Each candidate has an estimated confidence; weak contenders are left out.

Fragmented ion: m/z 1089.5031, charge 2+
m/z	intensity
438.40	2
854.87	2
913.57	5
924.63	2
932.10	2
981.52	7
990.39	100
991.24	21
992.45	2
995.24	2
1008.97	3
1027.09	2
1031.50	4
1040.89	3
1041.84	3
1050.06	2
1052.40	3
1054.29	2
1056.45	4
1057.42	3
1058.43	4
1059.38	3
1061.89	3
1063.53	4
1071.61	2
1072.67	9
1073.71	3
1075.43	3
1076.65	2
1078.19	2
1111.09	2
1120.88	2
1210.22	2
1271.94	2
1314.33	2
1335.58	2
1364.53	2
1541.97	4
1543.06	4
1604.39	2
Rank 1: AQPGPADGSSALSDTEQYVER
Est. probability: 90%
Calculated mass: 2176.9873 Da; Source protein: Aminopeptidase (SELMODRAFT_267721, D8RSQ5); Location: 217-237; Species: Selaginella moellendorffii
Assignments: y19^2 (990.39) | b12 (1052.40)

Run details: In terms of species, the sample is from Selaginella moellendorffii. Conditions of this sample: run type: fraction series; material: green tissue; extract: native protein extract, size exclusion chromatography; fraction: SEC fraction 06. Digestion protease: trypsin. For these measurements the instrument was Orbitrap Fusion Lumos. Fragment m/z values are accurate only to about 0.5.